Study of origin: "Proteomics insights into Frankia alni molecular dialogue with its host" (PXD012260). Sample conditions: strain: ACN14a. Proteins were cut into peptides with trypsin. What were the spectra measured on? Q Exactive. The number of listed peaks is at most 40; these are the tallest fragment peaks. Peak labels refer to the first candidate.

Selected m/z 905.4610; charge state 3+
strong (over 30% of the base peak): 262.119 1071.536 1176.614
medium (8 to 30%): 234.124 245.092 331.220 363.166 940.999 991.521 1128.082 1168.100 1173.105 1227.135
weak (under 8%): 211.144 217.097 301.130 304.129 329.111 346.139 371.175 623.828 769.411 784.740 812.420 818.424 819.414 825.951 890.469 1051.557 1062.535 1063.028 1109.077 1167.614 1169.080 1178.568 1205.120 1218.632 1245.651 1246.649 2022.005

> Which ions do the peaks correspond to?
* 211.144 = int. PI
* 234.124 = a2
* 245.092 = b2-NH3
* 262.119 = b2
* 331.220 = y2
* 346.139 = b3-NH3
* 363.166 = b3
* 371.175 = int. PIC[Carbamidomethyl]
* 769.411 = y13++
* 784.740 = y20+++
* 818.424 = y21+++
* 819.414 = y6
* 825.951 = y14++
* 890.469 = y15++
* 940.999 = y16++
* 991.521 = y17++
* 1062.535 = y18-H2O++
* 1063.028 = y18-NH3++
* 1071.536 = y18++
* 1128.082 = y19++
* 1167.614 = y20-H2O++
* 1168.100 = y20-NH3++
* 1176.614 = y20++
* 1227.135 = y21++

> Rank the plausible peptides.
NFTPIC[Carbamidomethyl]TTELGYVASIKPEFDRR
Probability correct: 99%